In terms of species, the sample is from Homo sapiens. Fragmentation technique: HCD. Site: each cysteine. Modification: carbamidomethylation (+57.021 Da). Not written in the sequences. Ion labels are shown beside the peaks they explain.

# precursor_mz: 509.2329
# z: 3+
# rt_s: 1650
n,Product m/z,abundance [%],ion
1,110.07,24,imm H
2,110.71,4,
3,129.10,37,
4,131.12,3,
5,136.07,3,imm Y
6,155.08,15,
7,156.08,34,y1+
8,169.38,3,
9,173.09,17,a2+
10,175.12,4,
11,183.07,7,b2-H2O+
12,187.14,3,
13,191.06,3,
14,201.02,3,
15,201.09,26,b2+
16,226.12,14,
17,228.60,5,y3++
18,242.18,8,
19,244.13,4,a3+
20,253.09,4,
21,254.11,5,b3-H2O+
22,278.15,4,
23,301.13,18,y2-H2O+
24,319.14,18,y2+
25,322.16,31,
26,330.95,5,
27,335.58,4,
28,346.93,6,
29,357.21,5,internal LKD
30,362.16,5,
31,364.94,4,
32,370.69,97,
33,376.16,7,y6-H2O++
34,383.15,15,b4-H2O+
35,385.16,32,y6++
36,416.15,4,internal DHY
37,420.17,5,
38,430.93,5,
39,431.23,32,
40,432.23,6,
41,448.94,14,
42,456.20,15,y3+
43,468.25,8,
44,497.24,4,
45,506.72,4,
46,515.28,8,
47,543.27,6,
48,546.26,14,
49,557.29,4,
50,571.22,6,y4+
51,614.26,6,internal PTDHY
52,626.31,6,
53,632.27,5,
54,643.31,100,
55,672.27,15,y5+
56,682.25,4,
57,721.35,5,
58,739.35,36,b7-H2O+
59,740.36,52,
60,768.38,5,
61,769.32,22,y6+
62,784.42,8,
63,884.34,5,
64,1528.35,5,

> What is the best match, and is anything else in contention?
EAAELKDPTDHYH, confident

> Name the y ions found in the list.
y1, y2, y3, y4, y5 and y6.

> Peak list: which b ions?
b2.

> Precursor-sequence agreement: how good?
Since the calculated m/z is 509.2354, the error works out to -5.0 ppm.